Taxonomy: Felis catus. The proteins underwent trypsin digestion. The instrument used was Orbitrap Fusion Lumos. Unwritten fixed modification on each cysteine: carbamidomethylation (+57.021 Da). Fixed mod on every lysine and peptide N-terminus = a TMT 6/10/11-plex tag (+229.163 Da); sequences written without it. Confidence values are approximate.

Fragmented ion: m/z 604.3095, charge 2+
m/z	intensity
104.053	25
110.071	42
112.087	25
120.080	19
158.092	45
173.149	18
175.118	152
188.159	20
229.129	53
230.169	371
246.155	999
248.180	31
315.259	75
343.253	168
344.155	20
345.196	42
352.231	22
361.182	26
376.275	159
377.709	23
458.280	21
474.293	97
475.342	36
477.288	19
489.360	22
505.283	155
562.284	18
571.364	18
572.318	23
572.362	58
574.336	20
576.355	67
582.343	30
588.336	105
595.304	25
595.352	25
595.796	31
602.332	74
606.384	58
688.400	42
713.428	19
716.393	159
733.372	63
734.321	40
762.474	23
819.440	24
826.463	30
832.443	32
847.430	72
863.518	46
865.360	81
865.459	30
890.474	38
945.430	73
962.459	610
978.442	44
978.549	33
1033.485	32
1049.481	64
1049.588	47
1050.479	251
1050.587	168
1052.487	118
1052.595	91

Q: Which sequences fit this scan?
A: LMNQMN(deam)AR [almost certain]

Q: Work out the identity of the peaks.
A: 104.053 (immonium M); 112.087 (immonium R-NH3); 158.092 (y1-NH3); 175.118 (y1); 229.129 (y2-NH3); 230.169 (intact tag); 246.155 (y2); 315.259 (a1); 343.253 (b1); 344.155 (y3-NH3); 361.182 (y3); 474.293 (b2); 588.336 (b3); 595.304 (precursor-H2O(2+)); 595.796 (precursor-NH3(2+)); 688.400 (a4); 716.393 (b4); 734.321 (y6); 819.440 (a5); 847.430 (b5); 865.360 (y7); 945.430 (b6-NH3); 962.459 (b6)

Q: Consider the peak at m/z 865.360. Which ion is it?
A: At m/z 865.360: y7, corresponding to the last 7 residues (MNQMNAR), charge 1+.